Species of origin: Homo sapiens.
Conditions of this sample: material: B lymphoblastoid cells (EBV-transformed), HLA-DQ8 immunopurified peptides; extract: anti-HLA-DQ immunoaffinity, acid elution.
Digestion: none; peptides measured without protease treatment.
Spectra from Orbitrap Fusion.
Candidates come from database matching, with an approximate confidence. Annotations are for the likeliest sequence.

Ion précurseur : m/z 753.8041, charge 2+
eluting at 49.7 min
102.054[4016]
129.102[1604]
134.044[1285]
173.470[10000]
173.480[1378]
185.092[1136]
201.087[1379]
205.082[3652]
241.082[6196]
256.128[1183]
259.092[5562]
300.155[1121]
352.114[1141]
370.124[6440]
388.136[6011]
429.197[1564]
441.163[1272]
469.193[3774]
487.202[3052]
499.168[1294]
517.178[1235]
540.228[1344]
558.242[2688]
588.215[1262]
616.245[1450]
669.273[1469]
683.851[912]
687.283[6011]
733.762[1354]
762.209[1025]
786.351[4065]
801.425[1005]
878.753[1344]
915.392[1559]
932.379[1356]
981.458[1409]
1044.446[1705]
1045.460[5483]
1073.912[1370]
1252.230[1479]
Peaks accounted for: 134.044 y1, 205.082 y2, 259.092 b2, 388.136 b3, 487.202 b4, 558.242 b5, 687.283 b6, 786.351 b7, 915.392 b8, 241.082 b2-H2O, 370.124 b3-H2O, 469.193 b4-H2O, 540.228 b5-H2O, 669.273 b6-H2O, 102.054 a1, 201.087 internal AE, 300.155 internal EVA, 429.197 internal EEVA, 517.178 internal EEEE
Candidate peptides: {"EEEVAEVEEEEAD": "99%"}
Elemental formula: C60H91N13O32
Mass error: +2.9 ppm
Bonds covered: 9 of 12
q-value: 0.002
Source protein: Amyloid-beta precursor protein (APP, P05067)
Residues: 231-243
Measured neutral mass: 1505.594 Da